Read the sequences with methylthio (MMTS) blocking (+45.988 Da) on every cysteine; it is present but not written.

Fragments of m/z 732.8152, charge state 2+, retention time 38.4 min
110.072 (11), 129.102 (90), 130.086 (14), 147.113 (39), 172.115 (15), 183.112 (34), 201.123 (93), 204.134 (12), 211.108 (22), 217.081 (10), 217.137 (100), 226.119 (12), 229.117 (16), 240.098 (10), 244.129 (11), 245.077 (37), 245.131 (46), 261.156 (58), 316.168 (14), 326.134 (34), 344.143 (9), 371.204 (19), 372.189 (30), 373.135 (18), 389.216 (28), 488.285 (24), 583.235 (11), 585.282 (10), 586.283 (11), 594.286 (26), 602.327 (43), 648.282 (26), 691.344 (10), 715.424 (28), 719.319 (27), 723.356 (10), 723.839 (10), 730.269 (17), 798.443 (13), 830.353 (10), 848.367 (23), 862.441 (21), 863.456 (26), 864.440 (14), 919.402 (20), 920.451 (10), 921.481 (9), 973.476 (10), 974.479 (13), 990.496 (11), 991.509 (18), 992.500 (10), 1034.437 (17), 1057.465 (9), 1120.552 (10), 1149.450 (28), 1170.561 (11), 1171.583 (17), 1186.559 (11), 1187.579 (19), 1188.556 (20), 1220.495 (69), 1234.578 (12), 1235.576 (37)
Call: MLADDAEAGAEDEK [secure, 98%]
Molecular formula: C58H93N15O27S; Calculated mass: 1463.6086 Da; Explained intensity: 36%; Bonds covered: 8 of 13; Taxon: Rattus norvegicus; Neutral mass: 1463.616 Da; Order not fixed by the main ion series: M1-L2, G9-E13
Labelled peaks:
129.102 → y1-H2O
130.086 → y1-NH3
147.113 → y1
217.137 → a2
245.131 → b2
316.168 → b3
373.135 → int ADDA
648.282 → y6
719.319 → y7
830.353 → y8-H2O
848.367 → y8
919.402 → y9
1034.437 → y10
1149.450 → y11
1220.495 → y12
Likely interfering peptide: EVDEQM[+15.9949]LNVQNK (2+), giving b2 229.117, y2 261.156, b3 344.143, y3 389.216, y4 488.285, y5 602.327, y7 862.441, y10 1234.578

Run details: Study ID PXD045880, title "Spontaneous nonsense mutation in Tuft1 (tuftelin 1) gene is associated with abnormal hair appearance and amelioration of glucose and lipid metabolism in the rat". Origin (species): Rattus norvegicus. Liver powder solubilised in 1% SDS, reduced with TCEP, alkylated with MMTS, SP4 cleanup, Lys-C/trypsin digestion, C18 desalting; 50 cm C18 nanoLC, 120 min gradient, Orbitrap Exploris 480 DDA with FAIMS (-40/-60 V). Sample conditions: strain: BXH6 recombinant inbred; material: liver; genotype: Tuft1 nonsense mutant. Enzyme: trypsin. Recorded with HCD fragmentation (instrument: Orbitrap Exploris 480).